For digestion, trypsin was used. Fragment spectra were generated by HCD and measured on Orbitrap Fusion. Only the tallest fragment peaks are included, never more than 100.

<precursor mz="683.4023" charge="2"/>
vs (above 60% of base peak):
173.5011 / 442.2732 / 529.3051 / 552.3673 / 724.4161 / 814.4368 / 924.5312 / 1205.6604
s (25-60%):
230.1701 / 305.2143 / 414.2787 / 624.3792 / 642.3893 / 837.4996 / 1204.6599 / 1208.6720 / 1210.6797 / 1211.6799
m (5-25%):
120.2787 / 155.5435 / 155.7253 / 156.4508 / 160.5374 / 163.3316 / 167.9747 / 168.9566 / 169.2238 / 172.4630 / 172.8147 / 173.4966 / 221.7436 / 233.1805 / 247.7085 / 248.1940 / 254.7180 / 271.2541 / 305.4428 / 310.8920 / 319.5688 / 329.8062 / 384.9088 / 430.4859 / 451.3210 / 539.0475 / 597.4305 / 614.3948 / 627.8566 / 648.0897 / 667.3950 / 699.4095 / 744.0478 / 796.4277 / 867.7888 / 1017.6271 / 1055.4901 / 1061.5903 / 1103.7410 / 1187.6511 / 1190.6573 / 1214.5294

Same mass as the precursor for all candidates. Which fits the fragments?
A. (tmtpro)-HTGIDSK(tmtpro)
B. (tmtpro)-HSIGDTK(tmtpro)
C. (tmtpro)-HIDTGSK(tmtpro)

(B)
How many b and y ions match? 3 for A, 11 for B and 3 for C.

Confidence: 0.99
Marked peaks: 451.3210 is y1; 552.3673 is y2; 667.3950 is y3; 724.4161 is y4; 837.4996 is y5; 924.5312 is y6; 442.2732 is b1; 529.3051 is b2; 642.3893 is b3; 699.4095 is b4; 814.4368 is b5; 624.3792 is b3-H2O; 796.4277 is b5-H2O; 414.2787 is a1; 614.3948 is a3; 305.2143 is cleaved tag